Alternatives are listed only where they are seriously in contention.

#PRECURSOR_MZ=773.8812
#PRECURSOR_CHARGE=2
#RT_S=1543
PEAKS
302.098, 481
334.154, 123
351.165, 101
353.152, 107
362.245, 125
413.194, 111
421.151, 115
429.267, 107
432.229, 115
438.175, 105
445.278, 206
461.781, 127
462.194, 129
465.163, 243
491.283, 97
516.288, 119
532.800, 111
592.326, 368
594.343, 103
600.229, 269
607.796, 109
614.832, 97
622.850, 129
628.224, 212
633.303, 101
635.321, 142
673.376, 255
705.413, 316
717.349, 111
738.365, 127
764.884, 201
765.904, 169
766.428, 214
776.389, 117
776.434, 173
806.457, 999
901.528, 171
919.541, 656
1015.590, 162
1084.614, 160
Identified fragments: 362.25 y3 +SKK, 491.28 y4 +E, 592.33 y5 +T, 705.41 y6 +I, 806.46 y7 +T, 919.54 y8 +I, 738.37 y12 2+, 302.10 b3 +ADD, 465.16 b4 +Y, 628.22 b5 +Y, 901.53 y8-H2O, 532.80 y9-H2O 2+, 614.83 y10-NH3 2+, 600.23 a5, 764.88 precursor-H2O 2+
Best candidate: ADDYYITITESKK (prob. 0.99)
Calculated mass: 1545.7563 Da
Error: -5.4 ppm
Explained intensity: 57%
Backbone bonds with an ion: 9 of 12
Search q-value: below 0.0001
Stretches of unproven order: S11-K13

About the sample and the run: Taxonomy: Flavobacterium sp. F52. Sample conditions: strain: DSM2064 (UW101); material: whole cells; medium: minimal A medium with xyloglucan. Proteolysis: trypsin. Spectra from Orbitrap Fusion.